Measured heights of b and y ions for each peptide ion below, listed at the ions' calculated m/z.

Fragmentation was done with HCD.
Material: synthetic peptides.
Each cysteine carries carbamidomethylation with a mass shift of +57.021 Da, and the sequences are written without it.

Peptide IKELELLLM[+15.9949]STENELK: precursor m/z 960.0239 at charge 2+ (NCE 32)
147.113 20 y1
242.186 60 b2
260.197 32 y2
371.229 100 b3
389.239 9 y3
484.313 30 b4
503.282 36 y4
550.325 3 b9^2
613.356 55 b5
632.325 22 y5
726.440 60 b6
733.373 23 y6
820.405 60 y7
839.524 51 b7
952.608 28 b8
967.440 51 y8
1080.524 75 y9
1099.643 7 b9
1193.608 53 y10
1306.692 39 y11
1435.735 24 y12
1530.808 3 b13
1548.819 19 y13
1659.851 7 b14
1677.862 18 y14

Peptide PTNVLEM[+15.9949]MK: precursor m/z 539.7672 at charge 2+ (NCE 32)
147.113 19 y1
199.108 71 b2
278.153 16 y2
313.151 56 b3
412.219 34 b4
425.189 39 y3
491.241 4 y8^2
525.303 7 b5
554.231 51 y4
654.346 6 b6
667.315 100 y5
766.384 42 y6
801.381 3 b7
880.427 97 y7
981.474 86 y8

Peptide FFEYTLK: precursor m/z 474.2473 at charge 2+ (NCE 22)
147.113 5 y1
260.197 3 y2
295.144 38 b2
327.179 1 y5^2
361.245 4 y3
400.713 5 y6^2
424.187 5 b3
524.308 16 y4
587.250 1 b4
653.350 100 y5
688.298 1 b5
800.419 39 y6

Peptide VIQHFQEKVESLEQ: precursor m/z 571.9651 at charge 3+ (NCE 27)
147.076 100 y1
213.160 9 b2
276.119 8 y2
341.218 5 b3
478.277 7 b4
505.775 5 b8^2
555.309 6 b9^2
619.830 13 b10^2
625.346 8 b5
663.346 19 b11^2
687.338 3 y11^2
719.888 23 b12^2
751.368 2 y12^2
753.404 15 b6
784.409 28 b13^2
807.910 1 y13^2
882.447 21 b7
961.484 1 y8
1010.542 6 b8
1109.610 4 b9
1238.653 4 b10

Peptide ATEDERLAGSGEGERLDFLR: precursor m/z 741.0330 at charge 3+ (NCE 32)
173.092 11 b2
175.119 55 y1
288.203 4 y2
410.245 20 y6^2
417.162 5 b4
435.271 70 y3
503.277 69 y8^2
550.298 7 y4
596.309 5 y10^2
663.382 10 y5
668.336 21 y12^2
702.305 9 b6
703.855 25 y13^2
760.397 35 y14^2
779.858 10 b15^2
886.427 7 b8
893.914 100 b17^2
967.448 23 b18^2
1023.990 26 b19^2
1025.003 8 y18^2
1216.544 21 b12

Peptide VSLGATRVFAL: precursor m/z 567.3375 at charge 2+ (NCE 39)
132.102 15 y1
187.108 27 b2
203.139 11 y2
300.192 1 b3
343.203 2 b7^2
350.207 1 y3
357.213 1 b4
392.737 1 b8^2
428.250 1 b5
449.276 1 y4
474.287 1 y9^2
605.377 5 y5
685.399 9 b7
706.425 16 y6
777.462 16 y7
784.468 4 b8
834.483 100 y8
931.536 3 b9
947.567 31 y9
1002.573 2 b10
1034.599 29 y10

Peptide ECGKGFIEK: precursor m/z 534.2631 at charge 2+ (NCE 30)
147.113 87 y1
276.155 39 y2
290.081 29 b2
389.239 25 y3
389.727 13 y7^2
469.742 100 y8^2
593.329 51 y5
679.287 19 b6
778.446 86 y7
792.371 23 b7
921.413 21 b8

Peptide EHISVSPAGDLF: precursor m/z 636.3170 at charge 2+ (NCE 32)
166.086 50 y1
267.109 26 b2
279.170 21 y2
375.693 11 b7^2
380.193 34 b3
394.197 1 y3
411.211 7 b8^2
439.722 4 b9^2
467.225 13 b4
497.235 3 b10^2
566.293 20 b5
619.309 12 y6
653.325 62 b6
706.341 5 y7
750.378 1 b7
821.415 8 b8
878.437 9 b9
993.464 100 b10
1106.548 13 b11

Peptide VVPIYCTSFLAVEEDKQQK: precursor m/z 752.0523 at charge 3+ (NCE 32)
147.113 18 y1
199.144 46 b2
266.166 6 y4^2
275.171 12 y2
296.197 4 b3
323.680 3 y5^2
403.230 18 y3
452.722 12 y7^2
502.256 23 y8^2
531.325 34 y4
537.775 10 y9^2
594.317 6 y10^2
646.352 26 y5
667.851 4 y11^2
711.367 7 y12^2
761.891 20 y13^2
775.394 37 y6
833.423 3 b7
841.906 37 y14^2
904.437 73 y7
923.438 100 y15^2
979.980 20 y16^2
1003.505 54 y8
1028.506 33 y17^2
1054.522 9 b18^2
1074.543 67 y9
1187.627 24 y10
1334.695 12 y11
1421.727 13 y12
1522.775 11 y13
1682.805 3 y14

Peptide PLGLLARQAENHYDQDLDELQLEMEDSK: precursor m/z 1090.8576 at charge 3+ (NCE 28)
147.113 22 y1
211.144 21 b2
234.145 100 y2
268.166 36 b3
349.172 40 y3
381.250 17 b4
478.214 33 y4
582.330 16 b11^2
609.255 56 y5
650.860 47 b12^2
721.472 11 b7
732.391 27 b13^2
738.297 38 y6
789.905 51 b14^2
851.382 36 y7
853.934 19 b15^2
911.448 62 b16^2
979.440 16 y8
1025.503 46 b18^2
1049.610 29 b10
1090.024 51 b19^2
1146.566 25 b20^2
1163.653 57 b11
1210.596 32 b21^2
1221.567 27 y10
1300.712 12 b12
1331.659 19 b23^2
1336.594 26 y11
1389.120 11 y23^2
1449.678 16 y12
1807.790 12 y15

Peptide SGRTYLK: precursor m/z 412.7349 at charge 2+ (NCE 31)
145.061 1 b2
147.113 68 y1
260.197 12 y2
283.140 4 b5^2
301.162 9 b3
339.682 1 b6^2
369.219 1 y6^2
402.210 15 b4
423.260 1 y3
524.308 3 y4
565.273 100 b5
678.357 74 b6
680.409 1 y5
737.430 2 y6

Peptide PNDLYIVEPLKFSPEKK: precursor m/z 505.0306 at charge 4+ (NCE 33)
147.113 12 y1
212.103 5 b2
251.155 3 y4^2
275.208 16 y2
294.671 1 y5^2
327.130 52 b3
358.550 7 y9^3
404.250 1 y3
432.253 8 y7^2
440.214 47 b4
488.795 7 y8^2
501.303 14 y4
537.321 100 y9^2
564.331 1 y14^3
588.335 11 y5
601.843 20 y10^2
603.277 61 b5
651.377 38 y11^2
707.919 11 y12^2
716.361 27 b6
735.404 20 y6
789.451 2 y13^2
815.430 4 b7
863.499 16 y7
976.583 5 y8
1073.635 12 y9
1202.678 1 y10

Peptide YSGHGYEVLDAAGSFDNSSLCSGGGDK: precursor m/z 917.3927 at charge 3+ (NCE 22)
433.204 48 y5
520.236 70 y6
541.233 25 y11^2
561.249 99 b10^2
596.767 90 b11^2
632.286 44 b12^2
660.796 37 b13^2
672.280 53 y13^2
680.267 100 y7
704.312 25 b14^2
715.796 24 y14^2
744.307 52 y15^2
779.826 25 y16^2
793.351 56 y8
815.344 24 y17^2
835.360 50 b16^2
880.383 84 y9
892.382 47 b17^2
893.379 39 b8
935.898 53 b18^2
967.415 84 y10
1006.463 40 b9
1081.458 68 y11
1196.485 93 y12
1263.564 89 b12
1343.553 54 y13
1487.607 58 y15